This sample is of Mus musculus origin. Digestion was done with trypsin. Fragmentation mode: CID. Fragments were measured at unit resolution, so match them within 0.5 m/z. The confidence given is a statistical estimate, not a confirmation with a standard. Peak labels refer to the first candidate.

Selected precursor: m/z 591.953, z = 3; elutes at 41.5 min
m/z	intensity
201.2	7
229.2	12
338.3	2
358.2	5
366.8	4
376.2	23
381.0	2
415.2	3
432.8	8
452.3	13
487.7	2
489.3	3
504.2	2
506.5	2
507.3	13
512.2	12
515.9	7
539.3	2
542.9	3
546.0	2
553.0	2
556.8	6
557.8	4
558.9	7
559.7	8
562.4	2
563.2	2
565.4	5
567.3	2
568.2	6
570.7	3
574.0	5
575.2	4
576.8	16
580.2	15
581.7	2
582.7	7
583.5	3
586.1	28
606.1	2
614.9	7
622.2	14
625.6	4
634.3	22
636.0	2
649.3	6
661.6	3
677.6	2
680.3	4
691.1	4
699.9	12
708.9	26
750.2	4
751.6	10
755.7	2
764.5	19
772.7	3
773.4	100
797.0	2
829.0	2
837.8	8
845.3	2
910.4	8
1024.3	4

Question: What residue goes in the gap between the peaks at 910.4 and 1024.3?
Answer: The peaks are 113.9 apart, matching asparagine (N) with residue mass 114.0.

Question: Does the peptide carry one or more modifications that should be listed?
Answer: Yes, record a TMT 6/10/11-plex tag on K13.

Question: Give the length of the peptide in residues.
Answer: 13 residues long.

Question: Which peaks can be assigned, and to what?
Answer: 376.2 is y1 +K[+229.1629], 507.3 is y2 +M, 622.2 is y3 +D, 750.2 is y4 +Q, 614.9 is y8²⁺, 680.3 is y9²⁺ +M, 708.9 is y10²⁺ +G, 773.4 is y11²⁺ +E, 837.8 is y12²⁺ +E, 229.2 is b2 +VE, 415.2 is b4 +EG, 910.4 is b8, 1024.3 is b9 +N, 576.8 is b10²⁺ +Q, 634.3 is b11²⁺ +D, 764.5 is y11-H2O²⁺, 201.2 is a2, 699.9 is b12²⁺ or y10-H2O²⁺, 586.1 is precursor-H2O³⁺

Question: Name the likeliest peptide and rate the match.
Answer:
- VEEGMNHINQDMK[+229.1629] (confidence 99%)

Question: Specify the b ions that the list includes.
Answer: b2, b4, b8, b9, b10 and b11.

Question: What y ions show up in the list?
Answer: y1, y2, y3, y4, y8, y9, y10, y11 and y12.

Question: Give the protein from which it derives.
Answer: Isoform 2 of Synaptosomal-associated protein 25 (Snap25, P60879-2), residues 60 to 72.